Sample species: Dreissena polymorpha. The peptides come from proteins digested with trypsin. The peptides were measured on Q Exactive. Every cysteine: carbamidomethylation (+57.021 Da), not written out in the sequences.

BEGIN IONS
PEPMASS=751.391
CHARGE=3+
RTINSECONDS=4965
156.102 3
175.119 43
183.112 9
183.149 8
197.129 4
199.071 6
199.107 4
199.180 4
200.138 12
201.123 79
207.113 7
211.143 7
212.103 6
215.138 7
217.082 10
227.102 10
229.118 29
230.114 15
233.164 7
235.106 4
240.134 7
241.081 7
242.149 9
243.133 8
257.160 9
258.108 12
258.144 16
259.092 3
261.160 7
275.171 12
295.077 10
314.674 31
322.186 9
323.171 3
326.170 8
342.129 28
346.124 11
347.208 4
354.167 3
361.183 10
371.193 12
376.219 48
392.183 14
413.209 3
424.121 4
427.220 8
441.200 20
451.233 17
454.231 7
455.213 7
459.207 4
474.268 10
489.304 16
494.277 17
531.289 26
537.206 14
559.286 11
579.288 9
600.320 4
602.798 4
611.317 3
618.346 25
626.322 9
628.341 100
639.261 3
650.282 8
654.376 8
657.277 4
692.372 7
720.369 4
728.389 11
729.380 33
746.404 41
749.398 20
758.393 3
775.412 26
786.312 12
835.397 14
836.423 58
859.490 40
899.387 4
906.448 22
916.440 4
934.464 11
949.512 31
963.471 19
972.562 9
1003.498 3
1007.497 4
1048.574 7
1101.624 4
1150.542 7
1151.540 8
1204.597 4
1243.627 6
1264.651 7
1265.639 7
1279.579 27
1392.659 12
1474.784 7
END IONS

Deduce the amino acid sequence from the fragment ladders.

From precursor m/z 751.391 and charge 3+, the neutral mass comes to 2251.151 Da.

We read the y series from the C-terminus, starting from water plus a proton (19.018):
y1 175.119: +156.101 = R
y2 322.186: +147.067 = F
y3 451.233: +129.047 = E
y4 579.288: +128.055 = Q
y5 692.372: +113.084 = L/I
y6 749.398: +57.026 = G
y7 836.423: +87.025 = S
y8 949.512: +113.089 = L/I
y9 1048.574: +99.062 = V
y11 1264.651: +216.077 = a gap (could be D + T, or E + S, in either order)
y13 1474.784: +210.133 = a gap (could be L/I + P, in either order)
From the final y ion to the whole peptide (MH+): 777.37 = unidentified residues

b series (read from the N-terminus; start 1.007, a proton):
b2 295.077: +294.070 = a gap consistent with M(+15.99) + M(+15.99)
b3 424.121: +129.044 = E
b4 537.206: +113.085 = L/I
b5 650.282: +113.076 = L/I
b ion 1204.597: +554.315 = unidentified residues

Joining the ladders at b 650.282 and y 1474.784: 128.10 = K

Together the steps give <gap 294.070>ELLK<gap 210.133><gap 216.077>VLSGLQEFR, with each open stretch written as its mass. Any L could be I.

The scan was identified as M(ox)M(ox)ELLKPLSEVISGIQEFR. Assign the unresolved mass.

- M(ox)M(ox): calculated 294.071, observed 294.070
- PL: calculated 210.137, observed 210.133
- SE: calculated 216.075, observed 216.077
Calculated mass 2251.159 Da; observed 2251.151 Da.

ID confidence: very high
Assignments: 175.12 -> y1, 240.13 -> ISG-H2O internal, 258.14 -> ISG internal, 295.08 -> b2, 322.19 -> y2, 371.19 -> IQE internal, 424.12 -> b3, 427.22 -> PLSE internal, 451.23 -> y3, 537.21 -> b4, 579.29 -> y4, 602.80 -> b10²⁺, 650.28 -> b5, 692.37 -> y5, 729.38 -> y13-NH3²⁺, 749.40 -> y6, 836.42 -> y7, 949.51 -> y8, 1048.57 -> y9, 1204.60 -> b10, 1264.65 -> y11, 1474.78 -> y13
Probable co-eluting peptide: AKFFPEDVSEELIQEITQK [z=3] - 200.14 -> b2, 275.17 -> y2, 347.21 -> b3, 376.22 -> y3, 489.30 -> y4, 494.28 -> b4, 618.35 -> y5, 720.37 -> b6, 746.40 -> y6, 835.40 -> b7, 859.49 -> y7, 934.46 -> b8, 1150.54 -> b10, 1279.58 -> b11, 1392.66 -> b12